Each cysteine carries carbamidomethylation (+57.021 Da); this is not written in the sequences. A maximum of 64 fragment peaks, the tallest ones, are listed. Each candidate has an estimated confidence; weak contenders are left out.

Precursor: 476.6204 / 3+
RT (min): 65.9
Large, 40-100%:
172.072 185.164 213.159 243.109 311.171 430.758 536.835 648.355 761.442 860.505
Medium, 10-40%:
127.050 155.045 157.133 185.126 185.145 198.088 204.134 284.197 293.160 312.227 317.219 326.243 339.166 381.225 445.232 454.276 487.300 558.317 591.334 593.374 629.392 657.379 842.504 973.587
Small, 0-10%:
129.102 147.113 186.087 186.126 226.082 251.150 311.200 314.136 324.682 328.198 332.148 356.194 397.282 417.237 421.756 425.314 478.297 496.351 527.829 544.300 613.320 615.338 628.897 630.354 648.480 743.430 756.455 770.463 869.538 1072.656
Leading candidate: GNAIVIVLGHHLGK 99%
Chemical formula: C65H110N20O16
Theoretical neutral mass: 1426.8409 Da
Share of listed intensity explained: 77%
Observed mass: 1426.839 Da
Cleavage: one end was not made by the enzyme
Residues whose order the peaks leave open: G1-N2
Marked peaks: y1-H2O+ = 129.102, y1+ = 147.113, b2-NH3+ = 155.045, int(AI-CO) = 157.133, b2+ = 172.072, int(AI) = 185.126, int(IV-CO) = 185.164, int(NA) = 186.087, y2+ = 204.134, int(IV) = 213.159, b3-NH3+ = 226.082, b3+ = 243.109, int(HL) = 251.150, int(AIV) = 284.197, int(VIV) = 312.227, y3+ = 317.219, y6++ = 324.682, int(IVI) = 326.243, a4+ = 328.198, int(GHH) = 332.148, b4-NH3+ = 339.166, b4+ = 356.194, y7++ = 381.225, int(AIVI) = 397.282, int(IVIV) = 425.314, y8++ = 430.758, int(LGHH) = 445.232, y4+ = 454.276, y9++ = 487.300, y10++ = 536.835, y5+ = 591.334, y11++ = 593.374, y12++ = 628.897, y6+ = 648.355, y7+ = 761.442, y8+ = 860.505, y9+ = 973.587, y10+ = 1072.656

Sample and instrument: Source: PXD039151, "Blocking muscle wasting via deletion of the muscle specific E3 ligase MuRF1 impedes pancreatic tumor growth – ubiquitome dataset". The sample was sourced from Mus musculus. Experimental condition: material: tibialis anterior muscle (pooled); extract: diGly (K-ε-GG) ubiquitin remnant peptide enrichment. The peptides result from digestion with trypsin. The peptide ions were fragmented by HCD; the mass spectrometer was Orbitrap Fusion Lumos.